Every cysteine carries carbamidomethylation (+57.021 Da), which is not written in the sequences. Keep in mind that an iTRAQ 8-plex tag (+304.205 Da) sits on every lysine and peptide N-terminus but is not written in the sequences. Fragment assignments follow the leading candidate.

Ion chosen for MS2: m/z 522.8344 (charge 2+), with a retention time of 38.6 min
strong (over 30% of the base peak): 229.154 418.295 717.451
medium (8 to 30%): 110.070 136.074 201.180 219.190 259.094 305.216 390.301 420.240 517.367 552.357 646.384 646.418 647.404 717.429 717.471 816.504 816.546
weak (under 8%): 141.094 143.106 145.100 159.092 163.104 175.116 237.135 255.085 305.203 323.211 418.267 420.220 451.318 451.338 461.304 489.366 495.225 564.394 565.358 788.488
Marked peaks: 229.154 y2 +PI, 418.295 b1 +L, 517.367 b2 +V, 646.418 b3 +E, 717.451 b4 +A, 816.504 b5 +V, 390.301 a1, 489.366 a2
Assignment: LVEAVPI
Conf.: fairly confident, 95%
Modified residues: only the fixed ones | Elemental formula: C42[13C]7H85N10[15N]O13 | Error: +0.9 ppm | Explained intensity: 46% | Bonds covered: 5 of 6 | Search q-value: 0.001 | Order not shown by the fragments: P6-I7

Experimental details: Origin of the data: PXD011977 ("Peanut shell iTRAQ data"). The sample was taken from Arachis hypogaea. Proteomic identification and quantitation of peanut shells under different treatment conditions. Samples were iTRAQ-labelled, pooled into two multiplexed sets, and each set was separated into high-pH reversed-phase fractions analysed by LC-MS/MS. Recorded for this sample: run type: fraction series; material: shell; extract: high-pH reversed-phase peptide fraction; itraq channels: mixed treatment conditions. Protease for the digest: trypsin. Acquired on TripleTOF 5600.